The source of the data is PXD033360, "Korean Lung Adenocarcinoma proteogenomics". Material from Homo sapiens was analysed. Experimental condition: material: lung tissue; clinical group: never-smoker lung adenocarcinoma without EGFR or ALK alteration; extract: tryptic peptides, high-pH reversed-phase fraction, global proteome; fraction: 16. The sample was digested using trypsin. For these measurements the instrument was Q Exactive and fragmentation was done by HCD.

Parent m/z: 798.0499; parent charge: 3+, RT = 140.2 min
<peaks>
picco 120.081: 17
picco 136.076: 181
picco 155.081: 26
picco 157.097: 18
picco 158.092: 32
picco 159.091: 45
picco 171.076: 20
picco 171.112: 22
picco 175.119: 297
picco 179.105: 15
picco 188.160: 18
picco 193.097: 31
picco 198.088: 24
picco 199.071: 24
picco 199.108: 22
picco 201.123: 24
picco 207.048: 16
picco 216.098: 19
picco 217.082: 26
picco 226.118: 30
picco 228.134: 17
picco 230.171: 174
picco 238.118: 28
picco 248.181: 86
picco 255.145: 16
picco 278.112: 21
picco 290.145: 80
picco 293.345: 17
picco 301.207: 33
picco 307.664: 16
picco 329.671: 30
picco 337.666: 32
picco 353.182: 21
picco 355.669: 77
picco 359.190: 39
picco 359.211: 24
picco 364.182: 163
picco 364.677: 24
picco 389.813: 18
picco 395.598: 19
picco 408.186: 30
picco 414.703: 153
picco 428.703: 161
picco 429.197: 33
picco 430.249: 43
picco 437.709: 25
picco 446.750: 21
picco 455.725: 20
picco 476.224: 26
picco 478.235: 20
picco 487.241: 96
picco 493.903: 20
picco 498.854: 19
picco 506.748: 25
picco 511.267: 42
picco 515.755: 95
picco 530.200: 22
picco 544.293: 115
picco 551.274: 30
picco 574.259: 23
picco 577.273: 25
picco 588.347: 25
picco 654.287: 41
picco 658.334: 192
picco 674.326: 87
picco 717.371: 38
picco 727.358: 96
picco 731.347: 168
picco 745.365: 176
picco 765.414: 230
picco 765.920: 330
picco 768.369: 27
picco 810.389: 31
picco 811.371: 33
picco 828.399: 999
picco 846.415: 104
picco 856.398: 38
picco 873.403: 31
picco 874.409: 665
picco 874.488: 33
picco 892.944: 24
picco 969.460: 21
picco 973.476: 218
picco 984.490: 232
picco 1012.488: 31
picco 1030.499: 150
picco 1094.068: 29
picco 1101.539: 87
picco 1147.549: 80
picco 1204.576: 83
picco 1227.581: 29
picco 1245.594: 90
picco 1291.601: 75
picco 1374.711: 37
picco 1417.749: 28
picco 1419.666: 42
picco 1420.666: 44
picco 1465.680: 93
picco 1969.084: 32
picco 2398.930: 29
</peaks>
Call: [+229.1629]-AENNSEVGASGYGVPGPTWDR (prob. 99%)
Modified residues: a TMT 6/10/11-plex tag on the N-terminus | Formula: C100[13C]4H155N28[15N]O36 | Intensity explained: 71% | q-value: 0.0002 | Protein's organism: Homo sapiens | Precursor neutral mass: 2391.128 Da
What each peak is: 828.399: y7 | 874.409: b6 | 175.119: y1 | 984.490: y9 | 973.476: b7 | 658.334: b4 | 136.076: immonium Y | 745.365: b5 | 230.171: whole tag | 731.347: y6 | 414.703: y7++ | 1030.499: b8 | 544.293: b3 | 846.415: a6 | 727.358: b5-H2O | 1465.680: b13 | 1245.594: b11 | 1101.539: b9 | 674.326: y5 | 1204.576: y11 | 290.145: y2 | 1147.549: y10 | 1291.601: y12 | 159.091: immonium W | 1420.666: y14 iso1 | 430.249: b2 | 1419.666: y14 | 654.287: int. PGPTWD | 856.398: b6-H2O | 717.371: a5 | 301.207: b1 | 811.371: y7-NH3 | 158.092: y1-NH3 | 337.666: y5++ | 810.389: y7-H2O | 1012.488: b8-H2O | 1227.581: b11-H2O | 217.082: int. SE | 476.224: y3 | 155.081: int. PG | 577.273: y4 | 199.071: int. SE-H2O | 198.088: int. GAS-H2O | 171.112: int. PT-CO | 199.108: int. PT | 278.112: int. GYG | 353.182: int. PGPT | 455.725: y8-NH3++ | 216.098: int. GAS | 157.097: int. VG | 228.134: int. VGA